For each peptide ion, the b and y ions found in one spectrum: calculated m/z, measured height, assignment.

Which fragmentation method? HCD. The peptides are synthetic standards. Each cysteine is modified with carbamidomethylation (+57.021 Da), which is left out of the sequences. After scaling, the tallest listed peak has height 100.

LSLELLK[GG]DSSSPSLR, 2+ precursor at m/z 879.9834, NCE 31
175.119	19 y1
201.123	18 b2
443.250	51 b4
472.288	45 y4
556.334	25 b5
559.320	21 y5
602.320	9 y10^2
646.352	21 y6
658.862	17 y11^2
733.384	47 y7
779.925	15 y13^2
823.441	22 y14^2
848.411	92 y8
911.556	11 b7
1090.549	100 y9
1203.633	56 y10
1316.717	30 y11

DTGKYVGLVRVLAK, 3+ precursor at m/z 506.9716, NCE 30
147.113	53 y1
217.082	26 b2
218.150	24 y2
331.234	4 y3
402.198	6 b4
428.292	15 y8^2
477.827	28 y9^2
545.306	19 b10^2
559.358	100 y10^2
565.262	13 b5
594.840	19 b11^2
623.406	19 y11^2
651.382	28 b12^2
651.916	96 y12^2
664.330	10 b6
685.472	12 y6
686.901	41 b13^2
721.352	12 b7
855.577	26 y8

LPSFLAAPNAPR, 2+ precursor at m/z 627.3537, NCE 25
211.144	19 b2
272.172	7 y2
298.176	14 b3
343.209	2 y3
405.235	2 y8^2
445.245	38 b4
457.252	2 y4
478.769	1 y9^2
522.285	2 y10^2
554.305	79 y5
558.329	28 b5
570.812	96 y11^2
625.342	71 y6
629.366	21 b6
696.379	100 y7
700.403	18 b7
809.463	40 y8
956.531	14 y9
982.536	2 b10
1043.563	32 y10
1140.616	3 y11

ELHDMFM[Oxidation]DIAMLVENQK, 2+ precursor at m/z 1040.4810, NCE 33
147.113	25 y1
275.171	25 y2
380.193	100 b3
389.214	78 y3
495.220	70 b4
518.257	86 y4
610.260	19 b10^2
617.325	62 y5
626.260	34 b5
675.780	17 b11^2
730.409	44 y6
773.329	27 b6
846.378	6 b14^2
861.450	20 y7
919.418	56 y15^2
932.487	25 y8
1035.391	22 b8
1045.571	22 y9
1148.475	23 b9
1160.598	22 y10
1219.512	33 b10
1307.633	17 y11
1350.553	25 b11
1463.637	9 b12

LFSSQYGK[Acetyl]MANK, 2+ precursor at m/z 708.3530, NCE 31
147.113	33 y1
261.160	61 b2
332.193	24 y3
348.192	11 b3
463.233	29 y4
633.339	6 y5
690.360	71 y6
853.424	78 y7
981.482	15 y8
1068.514	34 y9
1155.550	100 b10
1302.615	12 y11

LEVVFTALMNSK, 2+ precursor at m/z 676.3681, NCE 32
147.113	6 y1
234.145	5 y2
243.134	100 b2
342.202	41 b3
348.188	15 y3
441.271	4 b4
479.228	15 y4
592.312	13 y5
663.349	16 y6
760.424	1 b7
764.397	26 y7
911.466	49 y8
1010.534	24 y9
1109.602	18 y10
1238.645	4 y11

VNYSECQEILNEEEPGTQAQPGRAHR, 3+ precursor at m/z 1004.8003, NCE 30
175.119	28 y1
214.119	100 b2
312.178	2 y2
347.199	29 y6^2
377.182	24 b3
383.215	5 y3
411.228	6 y7^2
446.747	8 y8^2
464.214	6 b4
510.776	5 y9^2
561.300	1 y10^2
589.810	2 y11^2
593.257	6 b5
638.337	84 y12^2
693.390	4 y6
702.858	21 y13^2
753.287	3 b6
767.379	20 y14^2
831.901	19 y15^2
888.922	52 y16^2
945.464	66 y17^2
1002.006	40 y18^2
1010.388	8 b8
1066.528	35 y19^2
1123.472	6 b9
1130.557	19 y20^2
1210.572	30 y21^2
1275.094	16 y22^2
1318.609	28 y23^2
1400.141	10 y24^2

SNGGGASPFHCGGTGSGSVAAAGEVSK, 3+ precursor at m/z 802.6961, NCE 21
147.113	11 y1
202.082	25 b2
234.145	8 y2
259.104	7 b3
333.213	9 y3
444.184	12 b6
519.277	27 y5
531.216	10 b7
590.314	32 y6
628.269	8 b8
644.262	10 b14^2
661.352	47 y7
716.289	32 b16^2
732.389	100 y8
744.800	11 b17^2
816.376	14 y18^2
831.457	26 y9
873.368	27 b20^2
908.887	15 b21^2
918.489	20 y10
938.436	63 y20^2
944.406	21 b22^2
975.511	25 y11
981.952	59 y21^2
1017.471	21 y22^2
1045.982	20 y23^2
1074.492	45 y24^2
1103.003	53 y25^2
1119.564	9 y13